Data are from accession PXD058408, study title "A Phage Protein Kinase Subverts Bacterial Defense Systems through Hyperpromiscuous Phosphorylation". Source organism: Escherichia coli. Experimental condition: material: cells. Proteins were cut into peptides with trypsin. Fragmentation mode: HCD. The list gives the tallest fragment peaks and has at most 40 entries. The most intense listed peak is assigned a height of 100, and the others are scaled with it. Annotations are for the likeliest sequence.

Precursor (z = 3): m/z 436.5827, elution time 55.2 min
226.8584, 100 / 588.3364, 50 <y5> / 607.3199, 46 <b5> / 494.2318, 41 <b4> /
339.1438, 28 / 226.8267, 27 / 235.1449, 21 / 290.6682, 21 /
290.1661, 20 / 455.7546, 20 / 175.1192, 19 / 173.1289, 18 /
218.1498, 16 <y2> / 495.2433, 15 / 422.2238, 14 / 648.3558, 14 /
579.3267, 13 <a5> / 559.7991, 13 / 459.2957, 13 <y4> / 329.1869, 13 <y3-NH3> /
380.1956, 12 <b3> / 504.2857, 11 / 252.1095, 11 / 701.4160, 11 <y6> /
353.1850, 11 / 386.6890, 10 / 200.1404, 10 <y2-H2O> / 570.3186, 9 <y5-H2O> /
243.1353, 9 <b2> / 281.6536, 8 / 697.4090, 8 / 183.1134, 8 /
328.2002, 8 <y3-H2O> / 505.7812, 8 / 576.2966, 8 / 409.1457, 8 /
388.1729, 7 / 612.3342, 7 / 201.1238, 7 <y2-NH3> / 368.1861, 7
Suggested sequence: LEHNIIELQAK (confident)
Modifications: none
Precursor mass error: +1.4 ppm
Matched intensity: 37%
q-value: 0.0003
Protein match: Transcriptional regulator SlyA (slyA, P0A8W3)
Observed mass: 1306.726 Da
Residues whose order the peaks leave open: L1-E2, L8-Q9, A10-K11